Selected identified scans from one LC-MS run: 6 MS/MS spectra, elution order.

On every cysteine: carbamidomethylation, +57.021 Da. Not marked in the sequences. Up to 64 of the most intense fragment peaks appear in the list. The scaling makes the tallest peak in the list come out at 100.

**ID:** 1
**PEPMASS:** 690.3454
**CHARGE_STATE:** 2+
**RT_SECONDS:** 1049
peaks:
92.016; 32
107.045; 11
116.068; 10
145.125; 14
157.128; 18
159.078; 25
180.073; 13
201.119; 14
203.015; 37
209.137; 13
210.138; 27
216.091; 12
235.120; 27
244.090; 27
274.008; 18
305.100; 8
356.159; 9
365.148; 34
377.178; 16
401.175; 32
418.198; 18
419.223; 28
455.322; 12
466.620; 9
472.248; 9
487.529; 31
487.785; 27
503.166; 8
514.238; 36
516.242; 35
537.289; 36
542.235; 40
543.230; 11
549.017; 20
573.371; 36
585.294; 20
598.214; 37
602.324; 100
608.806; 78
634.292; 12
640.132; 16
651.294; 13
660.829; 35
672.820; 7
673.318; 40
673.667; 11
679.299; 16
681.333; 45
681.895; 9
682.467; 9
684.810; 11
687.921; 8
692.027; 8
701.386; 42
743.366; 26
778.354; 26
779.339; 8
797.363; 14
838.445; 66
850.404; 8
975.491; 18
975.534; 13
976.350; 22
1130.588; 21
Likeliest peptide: YSGPHHVALNER (high)
Formula: C60H90N20O18
Order not fixed by the main ion series: S2-P4, A8-L9, N10-R12
Identified fragments:
418.198 y3
602.324 y5
701.386 y6
838.445 y7
975.491 y8
608.806 y11 2+
542.235 b5
679.299 b6
778.354 b7
401.175 y3-NH3
585.294 y5-NH3
514.238 a5
651.294 a6
681.333 p-H2O 2+

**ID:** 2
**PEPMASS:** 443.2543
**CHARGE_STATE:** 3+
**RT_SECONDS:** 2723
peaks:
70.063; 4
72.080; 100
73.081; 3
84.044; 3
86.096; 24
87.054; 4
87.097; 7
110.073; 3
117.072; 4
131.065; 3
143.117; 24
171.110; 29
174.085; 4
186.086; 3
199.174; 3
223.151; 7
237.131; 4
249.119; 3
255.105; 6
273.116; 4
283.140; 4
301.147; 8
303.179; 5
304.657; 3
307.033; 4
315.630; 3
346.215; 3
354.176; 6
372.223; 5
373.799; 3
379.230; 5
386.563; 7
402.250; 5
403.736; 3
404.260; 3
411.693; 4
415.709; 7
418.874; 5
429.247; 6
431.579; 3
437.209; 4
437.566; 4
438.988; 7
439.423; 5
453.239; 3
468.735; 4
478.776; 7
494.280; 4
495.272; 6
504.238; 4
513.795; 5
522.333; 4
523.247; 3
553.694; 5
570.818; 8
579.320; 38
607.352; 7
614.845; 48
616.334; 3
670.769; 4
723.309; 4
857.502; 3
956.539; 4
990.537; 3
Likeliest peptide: VANSVHLIGYVR (high)
Formula: C60H98N18O16
Order not fixed by the main ion series: N3-S4, G9-R12
Identified fragments:
494.280 y4
607.352 y5
857.502 y7
429.247 y7 2+
478.776 y8 2+
579.320 y10 2+
614.845 y11 2+
171.110 b2
304.657 b6 2+
513.795 y9-NH3 2+
570.818 y10-NH3 2+
354.176 b4-H2O
453.239 b5-H2O
143.117 a2
186.086 int(AN)
237.131 int(VH)
255.105 int(ANS-H2O)
273.116 int(ANS)
283.140 int(NSV-H2O)
301.147 int(NSV)
72.080 V immonium
86.096 L/I immonium
87.054 N immonium
110.073 H immonium

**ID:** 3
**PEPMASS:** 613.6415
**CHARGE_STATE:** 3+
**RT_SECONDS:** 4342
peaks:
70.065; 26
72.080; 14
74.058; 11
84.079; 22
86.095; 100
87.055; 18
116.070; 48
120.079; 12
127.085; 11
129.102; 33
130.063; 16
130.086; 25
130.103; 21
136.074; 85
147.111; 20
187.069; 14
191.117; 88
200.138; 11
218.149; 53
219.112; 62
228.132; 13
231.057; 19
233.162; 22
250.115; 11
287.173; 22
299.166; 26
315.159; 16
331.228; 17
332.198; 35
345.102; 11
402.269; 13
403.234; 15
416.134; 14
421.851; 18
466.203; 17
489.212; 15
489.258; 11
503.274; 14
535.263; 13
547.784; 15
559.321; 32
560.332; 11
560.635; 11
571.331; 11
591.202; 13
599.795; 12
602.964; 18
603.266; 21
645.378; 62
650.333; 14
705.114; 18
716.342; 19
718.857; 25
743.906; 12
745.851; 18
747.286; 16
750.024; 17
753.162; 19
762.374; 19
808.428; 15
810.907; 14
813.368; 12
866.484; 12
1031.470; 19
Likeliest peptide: AFIAGVADDNGYGWAIAK (very high)
Formula: C85H123N21O25
Order not fixed by the main ion series: A1-F2, G5-V6, A7-G11, G13-W14
Identified fragments:
147.111 y1
218.149 y2
331.228 y3
402.269 y4
645.378 y6
808.428 y7
718.857 y14 2+
810.907 y16 2+
219.112 b2
332.198 b3
403.234 b4
559.321 b6
1031.470 b11
129.102 y1-H2O
130.086 y1-NH3
200.138 y2-H2O
571.331 y5-NH3
745.851 y15-NH3 2+
191.117 a2
187.069 int(AD)
228.132 int(AGV)
345.102 int(DDN)
72.080 V immonium
84.079 K-NH3 immonium
86.095 L/I immonium
87.055 N immonium
120.079 F immonium
136.074 Y immonium

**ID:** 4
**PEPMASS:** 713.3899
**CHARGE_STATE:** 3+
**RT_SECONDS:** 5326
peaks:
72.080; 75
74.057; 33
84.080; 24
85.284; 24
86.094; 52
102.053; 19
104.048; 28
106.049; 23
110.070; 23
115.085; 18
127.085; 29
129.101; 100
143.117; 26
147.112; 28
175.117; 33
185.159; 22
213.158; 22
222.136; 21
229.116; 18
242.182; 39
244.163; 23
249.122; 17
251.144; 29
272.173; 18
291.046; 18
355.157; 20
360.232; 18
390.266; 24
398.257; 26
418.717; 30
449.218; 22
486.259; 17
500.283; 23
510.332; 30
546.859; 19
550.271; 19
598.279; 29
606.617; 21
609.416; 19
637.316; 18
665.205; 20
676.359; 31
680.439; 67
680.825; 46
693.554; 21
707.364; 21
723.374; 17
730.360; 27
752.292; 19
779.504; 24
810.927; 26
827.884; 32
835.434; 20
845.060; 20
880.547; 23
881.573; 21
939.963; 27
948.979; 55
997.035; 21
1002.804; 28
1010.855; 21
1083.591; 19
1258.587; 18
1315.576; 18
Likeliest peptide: IKFETFSFEETVAVLHLK (high)
Formula: C102H156N22O28
Order not fixed by the main ion series: I1-K2, F3-E4, T5-E10, L15-H16
Identified fragments:
147.112 y1
510.332 y4
609.416 y5
680.439 y6
779.504 y7
390.266 y7 2+
880.547 y8
810.927 y14 2+
948.979 y16 2+
242.182 b2
1258.587 b10
939.963 b16 2+
129.101 y1-H2O
500.283 b4-H2O
251.144 b4-NH3 2+
835.434 b7-H2O
418.717 b7-NH3 2+
707.364 p-H2O 3+
72.080 V immonium
84.080 K-NH3 immonium
86.094 L/I immonium
102.053 E immonium
110.070 H immonium

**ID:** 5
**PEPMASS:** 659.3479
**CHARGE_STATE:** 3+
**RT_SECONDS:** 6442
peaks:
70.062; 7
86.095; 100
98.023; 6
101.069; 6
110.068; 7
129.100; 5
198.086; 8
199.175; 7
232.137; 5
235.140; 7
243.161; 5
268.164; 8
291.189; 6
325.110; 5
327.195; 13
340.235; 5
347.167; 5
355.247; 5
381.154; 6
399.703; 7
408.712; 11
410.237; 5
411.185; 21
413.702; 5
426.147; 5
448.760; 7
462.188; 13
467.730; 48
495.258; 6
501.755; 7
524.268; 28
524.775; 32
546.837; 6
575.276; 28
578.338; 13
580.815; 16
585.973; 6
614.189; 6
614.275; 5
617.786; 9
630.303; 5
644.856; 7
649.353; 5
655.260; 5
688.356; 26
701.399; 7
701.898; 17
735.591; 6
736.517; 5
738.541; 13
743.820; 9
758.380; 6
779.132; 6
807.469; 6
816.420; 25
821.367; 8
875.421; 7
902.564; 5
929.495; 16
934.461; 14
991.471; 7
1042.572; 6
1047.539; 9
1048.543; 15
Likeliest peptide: AHHDVFNILLQLLDDGR (very high)
Formula: C88H138N26O26
Order not fixed by the main ion series: A1-N7, G16-R17
Identified fragments:
232.137 y2
347.167 y3
462.188 y4
575.276 y5
688.356 y6
816.420 y7
408.712 y7 2+
929.495 y8
1042.572 y9
578.338 y10 2+
821.367 b7
411.185 b7 2+
934.461 b8
467.730 b8 2+
1047.539 b9
524.268 b9 2+
580.815 b10 2+
644.856 b11 2+
701.399 b12 2+
399.703 y7-H2O 2+
86.095 L/I immonium
101.069 Q immonium
110.068 H immonium
524.775 b9 2+ isotope

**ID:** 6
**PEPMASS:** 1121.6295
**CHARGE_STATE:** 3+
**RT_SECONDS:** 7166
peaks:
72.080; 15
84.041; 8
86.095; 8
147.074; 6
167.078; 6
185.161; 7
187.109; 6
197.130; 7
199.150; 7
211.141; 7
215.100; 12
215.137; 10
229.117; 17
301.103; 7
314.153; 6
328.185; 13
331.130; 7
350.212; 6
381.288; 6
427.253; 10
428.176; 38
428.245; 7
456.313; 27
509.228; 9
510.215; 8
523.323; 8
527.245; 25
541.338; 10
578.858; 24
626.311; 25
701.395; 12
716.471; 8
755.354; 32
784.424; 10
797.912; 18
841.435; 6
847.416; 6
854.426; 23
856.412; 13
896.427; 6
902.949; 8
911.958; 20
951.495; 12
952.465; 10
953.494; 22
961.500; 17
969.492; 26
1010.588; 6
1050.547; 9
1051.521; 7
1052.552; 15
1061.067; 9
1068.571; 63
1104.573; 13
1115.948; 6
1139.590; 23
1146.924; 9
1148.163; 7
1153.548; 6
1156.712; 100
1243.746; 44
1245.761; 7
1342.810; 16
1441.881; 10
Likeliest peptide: IVNTLNEGQVPSQDVVEVVVSPPFVFLPLVK (high)
Formula: C157H252N36O45
Order not fixed by the main ion series: I1-T4, N6-E7, P11-V18, P22-V25, F26-L27, P28-K31
Identified fragments:
456.313 y4
716.471 y6
1156.712 y10
578.858 y10 2+
1243.746 y11
1342.810 y12
1441.881 y13
1148.163 y21 2+
428.245 b4
541.338 b5
784.424 b7
841.435 b8
969.492 b9
1068.571 b10
523.323 b5-H2O
951.495 b9-H2O
952.465 b9-NH3
1050.547 b10-H2O
1051.521 b10-NH3
185.161 a2
1115.948 p-NH3 3+
187.109 int(VS)
197.130 int(VP)
215.137 int(TL)
229.117 int(VE)
328.185 int(VVE)
427.253 int(VVEV)
428.176 int(PSQD)
527.245 int(PSQDV)
626.311 int(PSQDVV)
72.080 V immonium
86.095 L/I immonium

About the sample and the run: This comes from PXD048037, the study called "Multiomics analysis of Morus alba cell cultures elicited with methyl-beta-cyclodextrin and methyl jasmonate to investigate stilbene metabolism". This one is from Morus alba. Sample details: material: suspension culture cells; extract: total protein, phenol extraction, tryptic digest. The enzyme used for digestion was trypsin. Data were collected with CID fragmentation on 6550 iFunnel Q-TOF LC/MS.